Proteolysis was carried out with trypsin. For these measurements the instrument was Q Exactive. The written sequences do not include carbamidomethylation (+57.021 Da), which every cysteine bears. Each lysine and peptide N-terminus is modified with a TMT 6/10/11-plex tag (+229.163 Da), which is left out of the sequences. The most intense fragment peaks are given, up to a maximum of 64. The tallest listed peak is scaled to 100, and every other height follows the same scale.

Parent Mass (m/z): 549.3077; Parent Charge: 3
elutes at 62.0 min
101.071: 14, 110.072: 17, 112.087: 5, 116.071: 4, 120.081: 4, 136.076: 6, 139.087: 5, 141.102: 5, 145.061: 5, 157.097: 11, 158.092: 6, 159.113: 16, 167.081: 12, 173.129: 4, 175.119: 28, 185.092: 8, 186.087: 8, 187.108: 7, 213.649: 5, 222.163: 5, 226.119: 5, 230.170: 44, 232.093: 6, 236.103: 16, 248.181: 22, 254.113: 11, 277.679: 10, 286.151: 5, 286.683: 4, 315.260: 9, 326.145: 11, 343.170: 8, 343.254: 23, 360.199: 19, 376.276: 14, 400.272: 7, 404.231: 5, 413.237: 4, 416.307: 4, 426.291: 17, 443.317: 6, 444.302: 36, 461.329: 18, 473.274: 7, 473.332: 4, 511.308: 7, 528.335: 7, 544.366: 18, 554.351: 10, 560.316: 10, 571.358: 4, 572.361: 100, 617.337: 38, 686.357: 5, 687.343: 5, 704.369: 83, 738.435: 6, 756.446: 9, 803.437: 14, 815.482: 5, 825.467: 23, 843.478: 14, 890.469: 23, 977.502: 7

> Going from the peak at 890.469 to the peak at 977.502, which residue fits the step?
It works out to 87.033, which fits serine (S) (residue mass 87.032).

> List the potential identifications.
LTQPSSVSGSLGQR (prob. 99%)

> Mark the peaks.
101.07 Imm-Q | 112.09 Imm-R-NH3 | 145.06 int(SG) | 157.10 int(PS-CO) | 158.09 y1-NH3 | 159.11 int(SV-CO) | 167.08 int(PS-H2O) | 175.12 y1 | 185.09 int(PS) | 186.09 int(GQ) | 187.11 int(SV) | 226.12 int(QP) | 230.17 intact tag | 232.09 int(SGS) | 286.15 y2-NH3 | 315.26 a1 | 343.17 y3-NH3 | 343.25 b1 | 360.20 y3 | 416.31 a2 | 426.29 b2-H2O | 444.30 b2 | 544.37 a3 | 554.35 b3-H2O | 560.32 y5 | 572.36 b3 | 617.34 y6 | 686.36 y7-H2O | 687.34 y7-NH3 | 704.37 y7 | 738.44 b5-H2O | 756.45 b5 | 803.44 y8 | 815.48 a6 | 825.47 b6-H2O | 843.48 b6 | 890.47 y9 | 977.50 y10

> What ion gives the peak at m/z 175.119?
Ion y1 is the peak at m/z 175.119: the last residue (R), charge 1+.